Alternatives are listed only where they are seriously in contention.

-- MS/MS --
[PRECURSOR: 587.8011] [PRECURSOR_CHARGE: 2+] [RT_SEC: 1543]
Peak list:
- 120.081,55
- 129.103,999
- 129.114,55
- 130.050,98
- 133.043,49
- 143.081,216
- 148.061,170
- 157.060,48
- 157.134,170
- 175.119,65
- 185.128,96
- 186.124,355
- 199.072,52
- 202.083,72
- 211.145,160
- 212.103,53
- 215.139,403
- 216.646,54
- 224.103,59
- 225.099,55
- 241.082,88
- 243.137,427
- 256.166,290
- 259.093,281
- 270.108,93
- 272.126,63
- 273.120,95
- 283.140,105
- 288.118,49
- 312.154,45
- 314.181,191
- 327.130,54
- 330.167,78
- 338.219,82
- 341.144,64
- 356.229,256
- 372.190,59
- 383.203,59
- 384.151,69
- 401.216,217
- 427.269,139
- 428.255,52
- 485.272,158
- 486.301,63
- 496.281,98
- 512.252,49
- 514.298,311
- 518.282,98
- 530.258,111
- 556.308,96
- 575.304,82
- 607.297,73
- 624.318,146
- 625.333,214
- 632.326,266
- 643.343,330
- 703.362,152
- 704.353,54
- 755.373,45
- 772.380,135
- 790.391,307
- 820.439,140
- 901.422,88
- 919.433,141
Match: AAIESAGGKIEE (prob. 0.99)
Modified residues: none | Chemical formula: C49H83N13O20 | Calculated monoisotopic mass: 1173.5877 Da | Error: -0.1 ppm | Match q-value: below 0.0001 | Taxon: Proteus mirabilis | Measured neutral mass: 1173.588 Da
What each peak is:
ion	m/z
y1	148.061
y4	518.282
y5	575.304
y6	632.326
y7	703.362
y8	790.391
y9	919.433
b2	143.081
b3	256.166
y1-H2O	130.050
y2-H2O	259.093
y8-H2O	772.380
y9-H2O	901.422
int(ESA-H2O)	270.108
int(SAGG)	273.120
int(ESA)	288.118
int(IES-H2O)	312.154
int(AGGK)	314.181
int(IES)	330.167
int(GGKI)	356.229

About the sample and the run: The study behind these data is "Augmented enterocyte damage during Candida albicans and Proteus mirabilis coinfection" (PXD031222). The study covers Candida albicans and Proteus mirabilis HI4320. Experimental condition: strain: HI4320; medium: KBM cell culture medium; treatment: none (unconditioned medium); time: 5 h. The proteins underwent trypsin digestion. Data acquired on Q Exactive HF.